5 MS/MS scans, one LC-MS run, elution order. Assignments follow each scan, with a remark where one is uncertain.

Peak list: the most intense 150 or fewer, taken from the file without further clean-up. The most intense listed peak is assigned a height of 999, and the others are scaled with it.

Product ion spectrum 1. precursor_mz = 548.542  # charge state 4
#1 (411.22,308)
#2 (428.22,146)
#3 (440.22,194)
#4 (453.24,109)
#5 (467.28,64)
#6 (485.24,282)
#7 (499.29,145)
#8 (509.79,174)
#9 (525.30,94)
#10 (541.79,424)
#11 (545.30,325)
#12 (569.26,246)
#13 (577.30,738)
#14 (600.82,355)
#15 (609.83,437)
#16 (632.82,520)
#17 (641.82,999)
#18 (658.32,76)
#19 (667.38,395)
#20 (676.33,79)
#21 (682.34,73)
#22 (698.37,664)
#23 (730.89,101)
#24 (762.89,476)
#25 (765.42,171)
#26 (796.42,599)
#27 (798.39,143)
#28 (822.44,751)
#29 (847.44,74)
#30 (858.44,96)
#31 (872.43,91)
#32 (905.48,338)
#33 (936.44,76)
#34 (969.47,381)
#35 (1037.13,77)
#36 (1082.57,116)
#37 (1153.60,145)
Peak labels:
* 411.22 = y3
* 765.42 = y6
* 822.44 = y7
* 969.47 = y8
* 485.24 = y8++
* 1082.57 = y9
* 541.79 = y9++
* 1153.60 = y10
* 577.30 = y10++
* 641.82 = y11++
* 428.22 = y11+++
* 698.37 = y12++
* 762.89 = y13++
* 798.39 = y14++
* 499.29 = b5
* 667.38 = b7
* 796.42 = b8
* 682.34 = b19+++
* 905.48 = y8-CH4SO
* 453.24 = y8-CH4SO++
* 545.30 = y10-CH4SO++
* 609.83 = y11-CH4SO++
* 632.82 = y11-H2O++
* 730.89 = y13-CH4SO++
* 440.22 = internal PSSPA
ID: VKPSSPAELEALM(+15.99)GPKEYTK
Confidence: 0.98
Stretches of unproven order: V1-S5, P15-E17, Y18-T19

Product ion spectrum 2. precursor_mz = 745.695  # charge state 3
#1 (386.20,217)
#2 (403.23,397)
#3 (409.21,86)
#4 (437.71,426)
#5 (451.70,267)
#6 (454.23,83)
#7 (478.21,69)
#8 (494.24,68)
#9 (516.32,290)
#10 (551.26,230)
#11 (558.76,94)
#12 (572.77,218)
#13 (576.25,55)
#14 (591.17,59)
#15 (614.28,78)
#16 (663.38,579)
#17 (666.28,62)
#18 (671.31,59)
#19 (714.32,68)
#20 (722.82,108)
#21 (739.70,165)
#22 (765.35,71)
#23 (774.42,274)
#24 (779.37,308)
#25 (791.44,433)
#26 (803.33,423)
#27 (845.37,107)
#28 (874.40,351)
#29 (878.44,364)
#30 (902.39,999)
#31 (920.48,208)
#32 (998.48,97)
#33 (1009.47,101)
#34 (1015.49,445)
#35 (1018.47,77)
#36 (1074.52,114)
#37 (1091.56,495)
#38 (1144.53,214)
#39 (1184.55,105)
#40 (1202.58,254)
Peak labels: none
ID: unknown

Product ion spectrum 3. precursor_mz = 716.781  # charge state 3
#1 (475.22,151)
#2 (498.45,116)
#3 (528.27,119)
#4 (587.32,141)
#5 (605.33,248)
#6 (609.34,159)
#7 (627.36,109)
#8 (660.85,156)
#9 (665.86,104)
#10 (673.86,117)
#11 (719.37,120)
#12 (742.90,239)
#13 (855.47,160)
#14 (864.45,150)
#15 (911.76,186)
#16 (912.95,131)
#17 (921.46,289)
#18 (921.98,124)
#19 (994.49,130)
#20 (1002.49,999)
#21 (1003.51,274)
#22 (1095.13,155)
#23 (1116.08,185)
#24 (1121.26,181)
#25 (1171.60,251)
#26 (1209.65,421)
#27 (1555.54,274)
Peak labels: none
ID: no reliable match

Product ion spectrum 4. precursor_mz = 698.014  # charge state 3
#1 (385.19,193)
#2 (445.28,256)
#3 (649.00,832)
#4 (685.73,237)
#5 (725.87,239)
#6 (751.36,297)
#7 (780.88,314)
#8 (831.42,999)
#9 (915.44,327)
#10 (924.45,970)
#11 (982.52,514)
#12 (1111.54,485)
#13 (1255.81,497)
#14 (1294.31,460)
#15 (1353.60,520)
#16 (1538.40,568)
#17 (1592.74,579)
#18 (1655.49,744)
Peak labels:
* 445.28 = y4
* 982.52 = y8
* 1111.54 = y9
* 780.88 = y13++
* 831.42 = y14++
* 924.45 = y15++
* 915.44 = y15-H2O++
* 1353.60 = b11-H2O
ID: FPWTYSAKETC(+57.02)YLLQGK
Confidence: 0.90
Stretches of unproven order: F1-P2, Y5-K8, T10-L13, L14-K17

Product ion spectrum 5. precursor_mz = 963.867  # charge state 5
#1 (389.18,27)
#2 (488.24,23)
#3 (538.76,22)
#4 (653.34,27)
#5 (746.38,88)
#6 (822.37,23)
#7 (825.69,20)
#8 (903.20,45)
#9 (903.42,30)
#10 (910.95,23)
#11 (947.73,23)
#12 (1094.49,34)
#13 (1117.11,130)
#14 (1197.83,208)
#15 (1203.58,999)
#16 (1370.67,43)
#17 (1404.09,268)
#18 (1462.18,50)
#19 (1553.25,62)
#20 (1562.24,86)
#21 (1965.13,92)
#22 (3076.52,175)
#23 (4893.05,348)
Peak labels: none
ID: unidentified

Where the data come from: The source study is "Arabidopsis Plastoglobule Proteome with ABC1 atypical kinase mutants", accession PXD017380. Sample: Arabidopsis thaliana. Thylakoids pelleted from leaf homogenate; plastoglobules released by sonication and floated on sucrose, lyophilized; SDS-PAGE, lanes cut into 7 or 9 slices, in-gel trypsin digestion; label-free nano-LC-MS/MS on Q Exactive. Sample conditions: strain: Col-0; time: 2.5 weeks growth; medium: soil, 16 hour photoperiod. Enzyme used for proteolysis: trypsin. Data acquired on Q Exactive.